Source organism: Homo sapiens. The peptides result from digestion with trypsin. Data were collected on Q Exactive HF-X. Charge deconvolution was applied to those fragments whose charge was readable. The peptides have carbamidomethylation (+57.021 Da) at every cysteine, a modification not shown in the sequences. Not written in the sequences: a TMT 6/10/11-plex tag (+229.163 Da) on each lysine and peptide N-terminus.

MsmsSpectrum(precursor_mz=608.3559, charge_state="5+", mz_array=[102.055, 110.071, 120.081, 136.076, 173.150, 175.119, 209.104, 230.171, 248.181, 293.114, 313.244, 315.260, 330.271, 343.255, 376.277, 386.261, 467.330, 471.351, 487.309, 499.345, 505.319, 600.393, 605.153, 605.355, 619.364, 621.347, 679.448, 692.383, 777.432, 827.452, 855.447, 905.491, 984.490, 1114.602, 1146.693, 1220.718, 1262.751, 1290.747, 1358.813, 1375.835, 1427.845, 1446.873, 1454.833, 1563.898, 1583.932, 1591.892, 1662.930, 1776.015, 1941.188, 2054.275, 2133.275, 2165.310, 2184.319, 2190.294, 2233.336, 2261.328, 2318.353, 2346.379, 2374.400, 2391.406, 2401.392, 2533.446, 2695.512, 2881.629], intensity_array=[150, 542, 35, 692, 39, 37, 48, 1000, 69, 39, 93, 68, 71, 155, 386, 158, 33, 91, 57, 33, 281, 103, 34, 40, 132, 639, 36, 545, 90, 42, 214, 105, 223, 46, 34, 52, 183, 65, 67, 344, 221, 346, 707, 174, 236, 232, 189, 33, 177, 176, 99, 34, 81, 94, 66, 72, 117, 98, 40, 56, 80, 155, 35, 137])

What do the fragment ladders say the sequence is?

From precursor m/z 608.3559 and charge 5+, the neutral mass comes to 3036.743 Da.

Series: y; read from: C-terminus; start: water plus a proton (19.018):
y1 376.277: +357.259 = K(+229.16)
y2 505.319: +129.042 = E
y3 619.364: +114.045 = N
y5 777.432: +158.068 = maybe A + S, or G + T; order not shown
y? 905.491: +128.059 = maybe Q, or A + G; order not shown
y? 1262.751: +357.260 = K(+229.16)
y? 1375.835: +113.084 = L/I
y? 1446.873: +71.038 = A
y? 1583.932: +137.059 = H
y? 1941.188: +357.256 = K(+229.16)
y? 2054.275: +113.087 = L/I
y? 2346.379: +292.104 = maybe E + Y; order not shown
y? 2695.512: +349.133 = maybe W + Y; order not shown
MH+ - last y ion: 342.24 = L/I with the terminal +229.16

The b ions, taken from the N-terminus, build up from a proton (1.007):
b1 343.255: +342.248 = L/I with the terminal +229.16
b3 621.347: +278.092 = maybe D + Y, or F + M, or M + M(+15.99); order not shown
b4 692.383: +71.036 = A
b5 855.447: +163.064 = Y
b6 984.490: +129.043 = E
b8 1454.833: +470.343 = maybe K(+229.16) + L/I; order not shown
b9 1591.892: +137.059 = H
b10 1662.930: +71.038 = A
b11 1776.015: +113.085 = L/I
b12 2133.275: +357.260 = K(+229.16)
b13 2190.294: +57.019 = G
b14 2261.328: +71.034 = A
b15 2318.353: +57.025 = G
b17 2533.446: +215.093 = maybe N + T, or Q + S; order not shown
MH+ - H2O - last b ion: 486.29 = maybe E + K(+229.16); order not shown

Across the two ladders, b 2318.353 to the complement of y 619.364: 101.04 = T

Reading, N- to C-terminus: L[278.092]AYELKHALKGAGTNEK (unresolved stretches are given as masses). Any L could be I.

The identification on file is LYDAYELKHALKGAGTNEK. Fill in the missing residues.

- YD: calculated 278.090, observed 278.092
Calculated mass 3036.742 Da; observed 3036.743 Da.

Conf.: confident, 99%
Interpreted peaks:
102.055 → E immonium
110.071 → H immonium
136.076 → Y immonium
209.104 → internal HA
230.171 → cleaved tag
293.114 → internal YE
315.260 → a1
343.255 → b1
376.277 → y1
471.351 → internal LK
487.309 → y2-H2O
505.319 → y2
600.393 → internal ELK
619.364 → y3
621.347 → b3
679.448 → internal LKHA
692.383 → b4
777.432 → y5
827.452 → a5
855.447 → b5
905.491 → y7
984.490 → b6
1262.751 → y8
1358.813 → y9-NH3
1375.835 → y9
1446.873 → y10
1454.833 → b8
1563.898 → a9
1583.932 → y11
1591.892 → b9
1662.930 → b10
1776.015 → b11
1941.188 → y12
2054.275 → y13
2133.275 → b12
2165.310 → y14-H2O
2190.294 → b13
2233.336 → a14
2261.328 → b14
2318.353 → b15
2346.379 → y15
2401.392 → b16-H2O
2533.446 → b17
2695.512 → y18